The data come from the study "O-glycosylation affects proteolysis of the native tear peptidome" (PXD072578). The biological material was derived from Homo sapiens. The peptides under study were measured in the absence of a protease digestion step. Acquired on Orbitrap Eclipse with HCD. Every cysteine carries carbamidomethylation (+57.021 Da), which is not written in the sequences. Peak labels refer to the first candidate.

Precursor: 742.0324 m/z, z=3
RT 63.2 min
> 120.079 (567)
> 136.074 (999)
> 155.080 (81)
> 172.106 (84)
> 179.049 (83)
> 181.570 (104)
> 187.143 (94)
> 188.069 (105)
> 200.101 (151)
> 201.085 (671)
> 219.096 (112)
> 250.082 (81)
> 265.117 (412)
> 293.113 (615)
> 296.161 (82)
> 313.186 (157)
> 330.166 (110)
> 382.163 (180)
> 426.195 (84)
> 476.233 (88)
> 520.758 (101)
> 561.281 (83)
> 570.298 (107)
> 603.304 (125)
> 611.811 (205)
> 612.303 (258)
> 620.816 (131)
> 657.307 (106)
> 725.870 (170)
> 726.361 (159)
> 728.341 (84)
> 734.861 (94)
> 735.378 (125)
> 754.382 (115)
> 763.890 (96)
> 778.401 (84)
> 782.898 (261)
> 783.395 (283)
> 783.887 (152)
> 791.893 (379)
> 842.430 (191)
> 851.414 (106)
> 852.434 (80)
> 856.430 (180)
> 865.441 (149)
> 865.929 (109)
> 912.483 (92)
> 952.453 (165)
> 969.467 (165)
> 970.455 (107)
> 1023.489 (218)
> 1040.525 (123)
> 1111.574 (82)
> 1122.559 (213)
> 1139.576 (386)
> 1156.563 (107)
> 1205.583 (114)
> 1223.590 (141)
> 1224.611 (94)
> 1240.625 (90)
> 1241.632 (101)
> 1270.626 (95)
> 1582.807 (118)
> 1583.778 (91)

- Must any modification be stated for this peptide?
  No, there is none to report.

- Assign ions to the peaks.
  - y2 +EA, 219.096
- y3 +Y, 382.163
- y16++, 856.430
- b2 +QA, 200.101
- b3 +I, 313.186
- b7, 783.395
- b9 +AD, 969.467
- b10 +A, 1040.525
- b10++, 520.758
- b11 +V, 1139.576
- b11++, 570.298
- b12 +T, 1240.625
- b12++, 620.816
- b14++ +LD, 734.861
- b16 +GG, 1582.807
- b16++, 791.893
- b17++ +F, 865.441
- y2-H2O, 201.085
- b3-NH3, 296.161
- b9-NH3, 952.453
- b9-H2O++, 476.233
- b10-NH3, 1023.489
- b11-NH3, 1122.559
- b11-H2O++, 561.281
- b12-NH3, 1223.590
- b12-H2O++, 611.811
- b12-NH3++, 612.303
- b14-H2O++, 725.870
- b14-NH3++, 726.361
- b15-H2O++, 754.382
- b16-H2O++, 782.898
- a2, 172.106
- internal YE-CO, 265.117
- internal YE, 293.113
- internal TLD, 330.166
- imm(F), 120.079
- imm(Y), 136.074
- b12 isotope, 1241.632

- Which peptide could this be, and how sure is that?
  QAIAENRADAVTLDGGFIYEA
Assignment confidence: near certain, 99%

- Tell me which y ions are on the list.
  y2, y3 and y16.

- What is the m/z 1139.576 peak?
  The peak at m/z 1139.576 is the ion b11, which here means the first 11 residues (QAIAENRADAV), charge 1+.

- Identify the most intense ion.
  m/z 136.074 is assigned as imm(Y), that is, the immonium ion of tyrosine.